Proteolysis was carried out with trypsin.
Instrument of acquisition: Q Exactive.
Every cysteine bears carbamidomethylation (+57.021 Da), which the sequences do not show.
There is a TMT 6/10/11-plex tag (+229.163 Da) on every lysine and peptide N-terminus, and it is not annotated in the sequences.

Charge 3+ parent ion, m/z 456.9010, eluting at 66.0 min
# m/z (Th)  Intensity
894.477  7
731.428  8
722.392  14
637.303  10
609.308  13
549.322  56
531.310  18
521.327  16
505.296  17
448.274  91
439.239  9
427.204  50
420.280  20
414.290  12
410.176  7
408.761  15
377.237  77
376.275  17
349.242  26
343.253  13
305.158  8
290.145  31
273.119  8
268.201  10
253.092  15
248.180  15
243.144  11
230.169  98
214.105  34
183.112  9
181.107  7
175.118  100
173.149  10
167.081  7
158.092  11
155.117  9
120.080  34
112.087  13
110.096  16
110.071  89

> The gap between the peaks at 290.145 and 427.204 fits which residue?
The gap equals 137.059 and corresponds to histidine (H), which has a residue mass of 137.059.

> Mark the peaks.
mz,ion
175.118,y1 +R
290.145,y2 +D
427.204,y3 +H
214.105,y3^2
377.237,b1 +F
448.274,b2 +A
549.322,b3 +T
158.092,y1-NH3
273.119,y2-NH3
410.176,y3-NH3
609.308,y5-H3PO4
305.158,y5-H3PO4^2
722.392,y6-H3PO4
894.477,y8-H3PO4
531.310,b3-H2O
731.428,b5-H3PO4
349.242,a1
420.280,a2
521.327,a3
253.092,int(HD)
110.071,imm(H)
112.087,imm(R-NH3)
120.080,imm(F)
230.169,intact tag

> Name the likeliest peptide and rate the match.
FATLS(ph)LHDR
Certainty: high

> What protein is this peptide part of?
WD repeat-containing protein 20 (WDR20, Q8TBZ3), residues 461 to 469.